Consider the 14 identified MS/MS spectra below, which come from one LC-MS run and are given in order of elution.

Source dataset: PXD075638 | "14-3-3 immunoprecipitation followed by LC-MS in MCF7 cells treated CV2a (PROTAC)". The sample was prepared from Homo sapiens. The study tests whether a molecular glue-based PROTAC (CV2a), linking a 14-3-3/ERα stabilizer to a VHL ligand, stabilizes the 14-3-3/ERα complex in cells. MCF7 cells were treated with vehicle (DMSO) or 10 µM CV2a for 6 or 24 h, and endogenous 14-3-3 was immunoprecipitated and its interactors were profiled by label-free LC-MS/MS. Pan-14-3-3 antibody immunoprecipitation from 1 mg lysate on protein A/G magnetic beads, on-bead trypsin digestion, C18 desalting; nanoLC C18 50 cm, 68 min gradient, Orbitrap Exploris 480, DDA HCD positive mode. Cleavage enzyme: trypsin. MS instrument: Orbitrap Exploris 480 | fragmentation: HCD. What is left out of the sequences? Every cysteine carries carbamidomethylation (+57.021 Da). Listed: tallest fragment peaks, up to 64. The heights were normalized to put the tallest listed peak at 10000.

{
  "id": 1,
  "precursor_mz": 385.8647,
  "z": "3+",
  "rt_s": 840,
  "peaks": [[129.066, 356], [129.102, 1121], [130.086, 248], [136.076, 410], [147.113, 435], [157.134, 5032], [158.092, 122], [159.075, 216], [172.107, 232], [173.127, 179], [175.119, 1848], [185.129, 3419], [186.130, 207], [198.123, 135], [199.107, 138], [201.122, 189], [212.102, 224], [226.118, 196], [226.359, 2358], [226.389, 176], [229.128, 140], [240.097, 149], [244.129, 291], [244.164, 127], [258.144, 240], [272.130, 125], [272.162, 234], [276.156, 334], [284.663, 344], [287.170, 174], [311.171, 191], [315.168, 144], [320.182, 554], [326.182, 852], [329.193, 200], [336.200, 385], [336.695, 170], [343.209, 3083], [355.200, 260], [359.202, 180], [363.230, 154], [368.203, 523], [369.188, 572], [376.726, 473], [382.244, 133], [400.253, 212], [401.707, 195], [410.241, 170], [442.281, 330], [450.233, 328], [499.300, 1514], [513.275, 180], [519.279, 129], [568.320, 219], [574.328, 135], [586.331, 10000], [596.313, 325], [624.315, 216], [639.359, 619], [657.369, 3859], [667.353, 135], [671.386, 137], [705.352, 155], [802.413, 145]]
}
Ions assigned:
m/z 147.113: y_1
m/z 276.156: y_2
m/z 519.279: y_4
m/z 705.352: y_5
m/z 802.413: y_6
m/z 401.707: y_6 2+
m/z 450.233: y_7 2+
m/z 129.102: y_1-H2O
m/z 130.086: y_1-NH3
m/z 258.144: y_2-H2O
m/z 240.097: b_2-NH3
m/z 229.128: a_2
m/z 326.182: a_3
Putative peptide: QQPPWKDEK
P(correct): 90%
Looks chimeric with: LASGVPAR/2 at m/z 385.73, with y_1 175.119, b_2 185.129, b_3 272.162, y_3 343.209, y_5 499.300, y_6 586.331, y_7 657.369

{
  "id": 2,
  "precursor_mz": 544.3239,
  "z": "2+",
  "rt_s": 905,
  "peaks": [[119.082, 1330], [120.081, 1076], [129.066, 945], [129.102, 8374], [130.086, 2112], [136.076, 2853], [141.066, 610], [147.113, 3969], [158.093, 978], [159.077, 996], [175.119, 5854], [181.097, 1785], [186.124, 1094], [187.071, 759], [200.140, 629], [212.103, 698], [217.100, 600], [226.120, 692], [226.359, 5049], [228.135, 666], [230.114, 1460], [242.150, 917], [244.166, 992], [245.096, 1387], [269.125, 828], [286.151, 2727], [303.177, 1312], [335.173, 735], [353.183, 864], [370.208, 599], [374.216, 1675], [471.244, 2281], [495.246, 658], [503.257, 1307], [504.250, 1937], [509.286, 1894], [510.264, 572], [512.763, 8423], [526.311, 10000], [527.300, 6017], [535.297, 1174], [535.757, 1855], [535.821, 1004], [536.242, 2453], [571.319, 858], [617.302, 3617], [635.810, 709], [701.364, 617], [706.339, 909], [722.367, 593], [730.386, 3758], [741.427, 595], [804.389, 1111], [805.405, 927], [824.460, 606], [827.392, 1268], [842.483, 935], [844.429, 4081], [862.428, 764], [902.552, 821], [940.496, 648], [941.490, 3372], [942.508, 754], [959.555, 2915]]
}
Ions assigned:
m/z 147.113: y_1
m/z 959.555: y_10
m/z 186.124: b_2
m/z 741.427: b_8
m/z 842.483: b_9
m/z 129.102: y_1-H2O
m/z 130.086: y_1-NH3
m/z 824.460: b_9-H2O
m/z 535.821: p-NH3 2+
Putative peptide: KGSGAILNTVK
P(correct): 90%

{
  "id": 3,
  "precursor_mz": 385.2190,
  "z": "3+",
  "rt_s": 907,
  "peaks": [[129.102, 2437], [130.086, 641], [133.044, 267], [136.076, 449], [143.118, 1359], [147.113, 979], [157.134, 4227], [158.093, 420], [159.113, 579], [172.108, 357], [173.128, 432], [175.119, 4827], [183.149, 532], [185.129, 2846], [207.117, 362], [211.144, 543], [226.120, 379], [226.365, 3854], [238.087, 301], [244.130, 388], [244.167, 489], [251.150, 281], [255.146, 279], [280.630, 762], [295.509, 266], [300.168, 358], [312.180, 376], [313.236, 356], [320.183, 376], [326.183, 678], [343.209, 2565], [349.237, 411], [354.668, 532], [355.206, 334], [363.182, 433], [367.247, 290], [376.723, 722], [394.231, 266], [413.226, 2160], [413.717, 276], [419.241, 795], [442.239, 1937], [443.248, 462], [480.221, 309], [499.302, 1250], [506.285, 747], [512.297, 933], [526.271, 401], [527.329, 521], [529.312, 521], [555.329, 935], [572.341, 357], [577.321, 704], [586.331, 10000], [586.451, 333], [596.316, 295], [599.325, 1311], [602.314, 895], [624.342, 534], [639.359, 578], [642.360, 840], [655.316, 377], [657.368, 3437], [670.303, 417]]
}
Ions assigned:
m/z 175.119: y_1
m/z 312.180: y_2
m/z 413.226: y_3
m/z 207.117: y_3 2+
m/z 512.297: y_4
m/z 599.325: y_5
m/z 300.168: y_5 2+
m/z 442.239: b_4
m/z 555.329: b_5
m/z 642.360: b_6
m/z 158.093: y_1-NH3
m/z 624.342: b_6-H2O
m/z 527.329: a_5
Putative peptide: RDIGLSVTHR
P(correct): 99%
Looks chimeric with: LASGVPAR/2 at m/z 385.73, with b_2 185.129, y_3 343.209, y_5 499.302, y_6 586.331, y_7 657.368

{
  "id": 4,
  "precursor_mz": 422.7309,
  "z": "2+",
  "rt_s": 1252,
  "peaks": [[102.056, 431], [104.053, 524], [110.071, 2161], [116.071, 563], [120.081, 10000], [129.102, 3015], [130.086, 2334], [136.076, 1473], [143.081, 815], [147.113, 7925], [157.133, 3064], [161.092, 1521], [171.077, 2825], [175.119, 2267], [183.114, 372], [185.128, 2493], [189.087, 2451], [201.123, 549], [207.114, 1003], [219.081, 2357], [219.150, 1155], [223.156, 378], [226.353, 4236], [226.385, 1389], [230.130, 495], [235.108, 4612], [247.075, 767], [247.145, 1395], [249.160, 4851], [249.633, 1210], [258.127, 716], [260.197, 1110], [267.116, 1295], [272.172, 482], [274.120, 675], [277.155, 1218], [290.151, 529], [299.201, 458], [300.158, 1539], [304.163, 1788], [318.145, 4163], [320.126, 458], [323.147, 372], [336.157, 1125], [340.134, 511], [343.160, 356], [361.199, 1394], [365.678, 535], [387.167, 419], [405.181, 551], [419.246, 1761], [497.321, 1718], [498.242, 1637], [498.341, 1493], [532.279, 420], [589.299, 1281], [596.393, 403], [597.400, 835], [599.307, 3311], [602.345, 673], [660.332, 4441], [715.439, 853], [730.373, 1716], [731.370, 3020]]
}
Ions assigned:
m/z 175.119: y_1
m/z 304.163: y_2
m/z 532.279: y_4
m/z 589.299: y_5
m/z 660.332: y_6
m/z 731.370: y_7
m/z 185.128: b_2
m/z 258.127: y_4-NH3 2+
m/z 157.133: a_2
m/z 102.056: immonium E
Putative peptide: LAAGLDER
P(correct): 99%

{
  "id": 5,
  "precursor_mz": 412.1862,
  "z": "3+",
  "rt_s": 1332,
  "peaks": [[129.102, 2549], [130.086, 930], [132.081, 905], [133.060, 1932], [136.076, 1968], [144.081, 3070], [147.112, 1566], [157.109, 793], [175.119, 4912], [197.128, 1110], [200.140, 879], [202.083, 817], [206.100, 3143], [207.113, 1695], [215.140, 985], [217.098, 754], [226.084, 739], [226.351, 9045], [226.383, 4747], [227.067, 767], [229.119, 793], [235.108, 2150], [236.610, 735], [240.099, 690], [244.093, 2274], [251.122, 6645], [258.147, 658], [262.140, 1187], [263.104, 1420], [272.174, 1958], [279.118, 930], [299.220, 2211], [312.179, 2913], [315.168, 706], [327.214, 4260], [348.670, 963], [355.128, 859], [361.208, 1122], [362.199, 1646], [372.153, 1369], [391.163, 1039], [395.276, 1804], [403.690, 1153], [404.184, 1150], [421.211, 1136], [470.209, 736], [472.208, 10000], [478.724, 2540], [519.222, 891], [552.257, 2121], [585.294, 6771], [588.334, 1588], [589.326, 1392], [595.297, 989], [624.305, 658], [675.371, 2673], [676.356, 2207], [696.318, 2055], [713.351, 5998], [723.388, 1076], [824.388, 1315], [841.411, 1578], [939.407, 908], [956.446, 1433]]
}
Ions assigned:
m/z 175.119: y_1
m/z 312.179: y_2
m/z 472.208: y_3
m/z 236.610: y_3 2+
m/z 585.294: y_4
m/z 713.351: y_5
m/z 841.411: y_6
m/z 421.211: y_6 2+
m/z 956.446: y_7
m/z 478.724: y_7 2+
m/z 552.257: y_8 2+
m/z 279.118: b_2
m/z 157.109: y_1-H2O
m/z 696.318: y_5-NH3
m/z 348.670: y_5-NH3 2+
m/z 824.388: y_6-NH3
m/z 939.407: y_7-NH3
m/z 470.209: y_7-NH3 2+
m/z 251.122: a_2
m/z 235.108: int. FD-CO
m/z 244.093: int. DQ
m/z 263.104: int. FD
m/z 372.153: int. DQQ
m/z 391.163: int. FDQ
m/z 519.222: int. FDQQ
Putative peptide: MFDQQICHR
P(correct): 99%

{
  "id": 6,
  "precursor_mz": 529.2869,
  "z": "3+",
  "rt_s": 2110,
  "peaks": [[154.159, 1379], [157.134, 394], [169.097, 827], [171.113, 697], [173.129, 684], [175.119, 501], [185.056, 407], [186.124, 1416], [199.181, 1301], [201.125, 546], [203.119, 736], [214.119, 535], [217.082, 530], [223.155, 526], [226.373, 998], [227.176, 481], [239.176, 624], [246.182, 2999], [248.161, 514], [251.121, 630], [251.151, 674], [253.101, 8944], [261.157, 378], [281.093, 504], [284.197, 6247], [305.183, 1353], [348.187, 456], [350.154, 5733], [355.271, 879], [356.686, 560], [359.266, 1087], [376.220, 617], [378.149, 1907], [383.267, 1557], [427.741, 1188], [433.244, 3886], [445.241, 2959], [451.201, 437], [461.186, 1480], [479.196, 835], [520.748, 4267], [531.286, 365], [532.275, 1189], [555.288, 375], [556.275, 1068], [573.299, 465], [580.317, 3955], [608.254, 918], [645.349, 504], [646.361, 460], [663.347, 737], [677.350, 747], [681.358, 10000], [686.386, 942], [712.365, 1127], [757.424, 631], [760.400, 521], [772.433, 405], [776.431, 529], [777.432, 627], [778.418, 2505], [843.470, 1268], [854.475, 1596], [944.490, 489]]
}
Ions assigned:
m/z 261.157: y_3
m/z 348.187: y_4
m/z 445.241: y_5
m/z 573.299: y_6
m/z 686.386: y_7
m/z 757.424: y_8
m/z 854.475: y_9
m/z 427.741: y_9 2+
m/z 227.176: b_2
m/z 186.124: y_2-H2O
m/z 214.119: y_5-H2O 2+
m/z 555.288: y_6-H2O
m/z 556.275: y_6-NH3
m/z 199.181: a_2
Putative peptide: LLSETSTPAIQPSGGK
P(correct): 90%

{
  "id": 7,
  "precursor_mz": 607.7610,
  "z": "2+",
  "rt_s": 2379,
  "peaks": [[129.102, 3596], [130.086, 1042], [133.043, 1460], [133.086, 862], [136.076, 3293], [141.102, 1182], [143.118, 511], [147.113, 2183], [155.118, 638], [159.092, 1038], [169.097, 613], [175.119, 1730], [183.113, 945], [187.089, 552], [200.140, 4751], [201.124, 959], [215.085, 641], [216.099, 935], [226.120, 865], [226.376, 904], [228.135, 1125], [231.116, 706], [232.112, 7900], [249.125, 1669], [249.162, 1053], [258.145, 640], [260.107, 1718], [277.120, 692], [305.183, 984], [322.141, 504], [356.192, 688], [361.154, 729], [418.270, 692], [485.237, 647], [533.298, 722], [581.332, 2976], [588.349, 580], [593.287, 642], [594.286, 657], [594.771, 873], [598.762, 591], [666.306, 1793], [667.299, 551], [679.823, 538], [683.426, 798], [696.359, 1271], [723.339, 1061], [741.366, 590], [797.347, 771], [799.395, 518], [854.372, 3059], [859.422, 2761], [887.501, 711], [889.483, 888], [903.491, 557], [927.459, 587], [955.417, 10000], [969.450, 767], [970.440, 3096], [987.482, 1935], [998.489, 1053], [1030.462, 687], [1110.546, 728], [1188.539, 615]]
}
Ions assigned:
m/z 175.119: y_1
m/z 666.306: y_5
m/z 797.347: y_6
m/z 854.372: y_7
m/z 955.417: y_8
m/z 260.107: b_2
m/z 361.154: b_3
m/z 133.043: a_1
m/z 232.112: a_2
m/z 598.762: p-H2O 2+
m/z 258.145: int. VTG
Putative peptide: CVTGMSCLMR
P(correct): 99%

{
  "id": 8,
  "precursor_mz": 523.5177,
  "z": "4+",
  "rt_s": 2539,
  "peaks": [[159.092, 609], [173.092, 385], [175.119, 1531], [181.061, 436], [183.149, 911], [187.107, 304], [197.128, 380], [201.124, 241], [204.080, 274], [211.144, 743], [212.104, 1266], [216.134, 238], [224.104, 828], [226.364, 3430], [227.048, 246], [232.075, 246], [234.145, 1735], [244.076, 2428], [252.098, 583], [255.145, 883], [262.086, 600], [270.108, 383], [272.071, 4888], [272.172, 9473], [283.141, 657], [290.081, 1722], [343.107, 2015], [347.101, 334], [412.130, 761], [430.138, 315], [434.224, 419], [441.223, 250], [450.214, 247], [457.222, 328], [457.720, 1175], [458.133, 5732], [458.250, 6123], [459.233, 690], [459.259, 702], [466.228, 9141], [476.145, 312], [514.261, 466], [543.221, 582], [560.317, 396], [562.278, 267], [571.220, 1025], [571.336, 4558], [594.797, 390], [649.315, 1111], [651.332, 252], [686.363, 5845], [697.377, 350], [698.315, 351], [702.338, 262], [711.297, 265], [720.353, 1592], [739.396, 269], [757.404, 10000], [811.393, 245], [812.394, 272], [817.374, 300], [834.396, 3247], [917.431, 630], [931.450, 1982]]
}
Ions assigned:
m/z 175.119: y_1
m/z 560.317: y_5
m/z 697.377: y_6
m/z 594.797: y_10 2+
m/z 651.332: y_11 2+
m/z 514.261: b_10-H2O 2+
m/z 159.092: immonium W
Putative peptide: CKEAVTTIAAYWHGTQVR
P(correct): 90%

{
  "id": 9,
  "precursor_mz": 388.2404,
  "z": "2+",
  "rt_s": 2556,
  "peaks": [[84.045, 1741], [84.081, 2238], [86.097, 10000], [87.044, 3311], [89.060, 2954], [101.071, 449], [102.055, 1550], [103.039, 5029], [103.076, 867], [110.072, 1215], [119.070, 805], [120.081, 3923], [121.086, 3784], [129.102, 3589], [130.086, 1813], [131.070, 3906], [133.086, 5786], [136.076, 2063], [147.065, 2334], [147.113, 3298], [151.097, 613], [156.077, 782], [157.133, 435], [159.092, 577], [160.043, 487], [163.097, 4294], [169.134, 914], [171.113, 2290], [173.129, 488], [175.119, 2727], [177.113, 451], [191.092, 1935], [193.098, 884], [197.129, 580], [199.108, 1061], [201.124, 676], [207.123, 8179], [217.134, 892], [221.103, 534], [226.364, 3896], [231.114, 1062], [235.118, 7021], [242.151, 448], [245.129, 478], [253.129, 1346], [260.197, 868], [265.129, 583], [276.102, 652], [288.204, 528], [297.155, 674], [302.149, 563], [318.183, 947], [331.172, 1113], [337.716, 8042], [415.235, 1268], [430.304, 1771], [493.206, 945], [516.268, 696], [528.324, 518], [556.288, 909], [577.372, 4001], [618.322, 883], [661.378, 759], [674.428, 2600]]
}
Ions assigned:
m/z 147.113: y_1
m/z 260.197: y_2
m/z 430.304: y_4
m/z 577.372: y_5
m/z 674.428: y_6
m/z 337.716: y_6 2+
m/z 199.108: b_2
m/z 129.102: y_1-H2O
m/z 130.086: y_1-NH3
m/z 171.113: a_2
m/z 318.183: a_3
m/z 302.149: int. PFG
m/z 415.235: int. PFGL
m/z 84.081: immonium K-NH3
m/z 86.097: immonium L/I
m/z 120.081: immonium F
Putative peptide: TPFGLIK
P(correct): 99%

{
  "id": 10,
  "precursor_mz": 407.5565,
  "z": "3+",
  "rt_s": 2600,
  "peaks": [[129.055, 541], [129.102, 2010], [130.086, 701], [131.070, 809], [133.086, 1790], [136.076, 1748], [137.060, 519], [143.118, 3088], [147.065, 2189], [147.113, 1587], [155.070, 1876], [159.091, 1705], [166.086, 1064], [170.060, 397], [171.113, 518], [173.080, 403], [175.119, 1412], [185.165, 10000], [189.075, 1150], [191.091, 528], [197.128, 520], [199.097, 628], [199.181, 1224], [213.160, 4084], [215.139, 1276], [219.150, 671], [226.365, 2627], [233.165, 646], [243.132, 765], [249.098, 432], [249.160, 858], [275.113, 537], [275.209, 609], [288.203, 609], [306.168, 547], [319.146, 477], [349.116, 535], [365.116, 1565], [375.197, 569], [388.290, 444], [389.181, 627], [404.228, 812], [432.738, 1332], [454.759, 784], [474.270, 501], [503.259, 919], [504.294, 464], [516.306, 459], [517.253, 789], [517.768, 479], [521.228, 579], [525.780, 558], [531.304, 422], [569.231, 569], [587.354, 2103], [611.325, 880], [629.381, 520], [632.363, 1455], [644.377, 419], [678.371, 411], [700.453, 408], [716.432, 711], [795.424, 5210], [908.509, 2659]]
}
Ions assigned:
m/z 175.119: y_1
m/z 474.270: y_4
m/z 611.325: y_5
m/z 306.168: y_5 2+
m/z 404.228: y_7 2+
m/z 432.738: y_8 2+
m/z 525.780: y_9 2+
m/z 171.113: b_2
m/z 143.118: a_2
m/z 159.091: immonium W
Putative peptide: GLWGPVHELGR
P(correct): 90%

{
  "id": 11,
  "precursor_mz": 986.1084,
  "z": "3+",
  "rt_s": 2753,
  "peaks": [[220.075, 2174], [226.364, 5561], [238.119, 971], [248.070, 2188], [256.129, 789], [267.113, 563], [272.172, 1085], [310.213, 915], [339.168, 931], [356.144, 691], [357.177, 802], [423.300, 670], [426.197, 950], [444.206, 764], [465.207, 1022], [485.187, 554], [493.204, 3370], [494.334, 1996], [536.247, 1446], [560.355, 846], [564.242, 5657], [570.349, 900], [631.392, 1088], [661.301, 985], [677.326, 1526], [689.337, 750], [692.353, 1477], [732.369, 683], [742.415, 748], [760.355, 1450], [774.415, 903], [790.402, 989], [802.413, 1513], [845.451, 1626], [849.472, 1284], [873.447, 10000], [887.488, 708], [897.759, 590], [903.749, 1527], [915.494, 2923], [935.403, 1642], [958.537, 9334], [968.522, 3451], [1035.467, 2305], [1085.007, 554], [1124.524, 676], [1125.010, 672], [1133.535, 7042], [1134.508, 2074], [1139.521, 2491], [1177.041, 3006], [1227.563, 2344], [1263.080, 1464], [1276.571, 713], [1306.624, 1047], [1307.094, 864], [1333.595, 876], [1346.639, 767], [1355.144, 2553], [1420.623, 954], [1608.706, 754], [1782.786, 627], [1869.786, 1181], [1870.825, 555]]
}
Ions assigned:
m/z 272.172: y_2
m/z 692.353: y_5
m/z 1139.521: y_10
m/z 1276.571: y_11
m/z 1333.595: y_12
m/z 1420.623: y_13
m/z 1608.706: y_15
m/z 1782.786: y_17
m/z 1869.786: y_18
m/z 935.403: y_18 2+
m/z 1035.467: y_20 2+
m/z 1085.007: y_21 2+
m/z 1133.535: y_22 2+
m/z 1177.041: y_23 2+
m/z 1227.563: y_24 2+
m/z 1263.080: y_25 2+
m/z 1355.144: y_27 2+
m/z 903.749: y_27 3+
m/z 248.070: b_2
m/z 1124.524: y_22-H2O 2+
m/z 1125.010: y_22-NH3 2+
m/z 485.187: b_5-H2O
m/z 220.075: a_2
m/z 238.119: int. PSA-H2O
m/z 256.129: int. PSA
m/z 357.177: int. PSAT
m/z 444.206: int. PSATS
Putative peptide: CSPSATSPVSLSSSSTSGHGSTSDCLFPR
P(correct): 99%

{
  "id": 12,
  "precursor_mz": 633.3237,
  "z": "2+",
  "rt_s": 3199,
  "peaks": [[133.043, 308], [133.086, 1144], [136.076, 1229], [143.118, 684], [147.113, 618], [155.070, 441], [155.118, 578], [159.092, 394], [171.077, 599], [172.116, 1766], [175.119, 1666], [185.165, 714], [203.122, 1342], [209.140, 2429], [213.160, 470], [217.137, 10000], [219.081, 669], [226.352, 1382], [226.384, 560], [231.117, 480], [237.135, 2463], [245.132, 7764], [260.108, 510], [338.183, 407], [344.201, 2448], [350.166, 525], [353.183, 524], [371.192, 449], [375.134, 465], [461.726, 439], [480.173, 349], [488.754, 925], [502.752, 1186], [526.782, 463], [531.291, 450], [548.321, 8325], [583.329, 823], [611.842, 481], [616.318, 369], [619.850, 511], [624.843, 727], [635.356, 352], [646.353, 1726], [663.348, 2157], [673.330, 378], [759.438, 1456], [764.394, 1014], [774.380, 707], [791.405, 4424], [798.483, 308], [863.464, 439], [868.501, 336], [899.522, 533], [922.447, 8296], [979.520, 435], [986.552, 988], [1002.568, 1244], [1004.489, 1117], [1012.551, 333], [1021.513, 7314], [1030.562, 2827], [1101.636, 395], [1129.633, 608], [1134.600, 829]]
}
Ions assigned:
m/z 175.119: y_1
m/z 338.183: y_2
m/z 548.321: y_4
m/z 663.348: y_5
m/z 791.405: y_6
m/z 922.447: y_7
m/z 461.726: y_7 2+
m/z 1021.513: y_8
m/z 1134.600: y_9
m/z 245.132: b_2
m/z 344.201: b_3
m/z 531.291: y_4-NH3
m/z 774.380: y_6-NH3
m/z 1004.489: y_8-NH3
m/z 502.752: y_8-NH3 2+
m/z 217.137: a_2
m/z 185.165: int. LV-CO
m/z 203.122: int. VM-CO
m/z 213.160: int. LV
m/z 231.117: int. VM
m/z 260.108: int. MQ
m/z 375.134: int. MQD
m/z 136.076: immonium Y
Putative peptide: MLVMQDPIYR
P(correct): 99%

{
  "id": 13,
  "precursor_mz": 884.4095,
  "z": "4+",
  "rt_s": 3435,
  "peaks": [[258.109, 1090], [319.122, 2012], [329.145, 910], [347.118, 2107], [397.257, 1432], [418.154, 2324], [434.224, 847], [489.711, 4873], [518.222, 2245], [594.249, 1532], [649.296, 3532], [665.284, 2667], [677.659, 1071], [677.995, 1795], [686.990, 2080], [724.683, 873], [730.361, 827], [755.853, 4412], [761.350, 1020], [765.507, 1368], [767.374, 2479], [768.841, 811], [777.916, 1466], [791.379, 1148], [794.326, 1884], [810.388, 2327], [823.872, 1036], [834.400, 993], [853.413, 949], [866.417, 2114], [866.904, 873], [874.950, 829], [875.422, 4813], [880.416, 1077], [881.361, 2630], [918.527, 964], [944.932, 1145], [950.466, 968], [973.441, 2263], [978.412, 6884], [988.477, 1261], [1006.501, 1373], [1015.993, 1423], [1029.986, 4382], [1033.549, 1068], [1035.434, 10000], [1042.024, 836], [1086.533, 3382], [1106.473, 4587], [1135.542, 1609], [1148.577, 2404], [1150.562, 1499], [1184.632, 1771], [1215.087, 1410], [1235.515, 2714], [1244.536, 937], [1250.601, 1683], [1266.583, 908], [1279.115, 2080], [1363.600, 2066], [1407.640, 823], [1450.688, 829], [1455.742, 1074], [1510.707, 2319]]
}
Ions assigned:
m/z 434.224: y_3
m/z 594.249: y_4
m/z 665.284: y_5
m/z 794.326: y_6
m/z 881.361: y_7
m/z 978.412: y_8
m/z 489.711: y_8 2+
m/z 1035.434: y_9
m/z 518.222: y_9 2+
m/z 1106.473: y_10
m/z 1235.515: y_11
m/z 1510.707: y_27 2+
m/z 347.118: b_2
m/z 418.154: b_3
m/z 823.872: b_14 2+
m/z 880.416: b_15 2+
m/z 944.932: b_16 2+
m/z 973.441: b_17 2+
m/z 649.296: b_17 3+
m/z 1029.986: b_18 2+
m/z 686.990: b_18 3+
m/z 1086.533: b_19 2+
m/z 724.683: b_19 3+
m/z 1150.562: b_20 2+
m/z 767.374: b_20 3+
m/z 1215.087: b_21 2+
m/z 810.388: b_21 3+
m/z 1250.601: b_22 2+
m/z 1279.115: b_23 2+
m/z 319.122: a_2
m/z 258.109: int. QE
m/z 329.145: int. QEA
Putative peptide: CWAPHPADRPSFSHLEGLLQEAGPSEACCVR
P(correct): 99%

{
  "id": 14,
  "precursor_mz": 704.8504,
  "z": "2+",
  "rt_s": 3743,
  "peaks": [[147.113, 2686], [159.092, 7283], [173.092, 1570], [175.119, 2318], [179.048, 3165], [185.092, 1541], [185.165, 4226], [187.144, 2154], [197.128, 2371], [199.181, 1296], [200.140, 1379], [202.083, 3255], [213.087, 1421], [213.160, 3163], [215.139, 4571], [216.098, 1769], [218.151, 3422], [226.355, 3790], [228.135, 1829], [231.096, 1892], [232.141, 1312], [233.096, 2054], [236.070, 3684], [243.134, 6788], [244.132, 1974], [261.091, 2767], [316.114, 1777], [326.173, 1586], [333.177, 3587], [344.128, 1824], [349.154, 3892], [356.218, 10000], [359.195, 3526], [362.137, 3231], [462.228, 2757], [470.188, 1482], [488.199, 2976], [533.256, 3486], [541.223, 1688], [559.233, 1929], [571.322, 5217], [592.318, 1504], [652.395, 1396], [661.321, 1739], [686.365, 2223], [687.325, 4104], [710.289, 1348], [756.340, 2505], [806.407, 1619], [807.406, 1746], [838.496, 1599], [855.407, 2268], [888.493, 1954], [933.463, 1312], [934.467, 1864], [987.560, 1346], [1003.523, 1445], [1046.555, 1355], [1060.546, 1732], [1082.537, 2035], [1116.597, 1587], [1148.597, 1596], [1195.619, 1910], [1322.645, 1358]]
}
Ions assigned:
m/z 147.113: y_1
m/z 359.195: y_3
m/z 807.406: y_6
m/z 1003.523: y_8
m/z 1060.546: y_9
m/z 202.083: b_2
m/z 349.154: b_3
m/z 244.132: y_2-H2O
m/z 159.092: immonium W
Putative peptide: SNFGPVWYVPDK
P(correct): 99%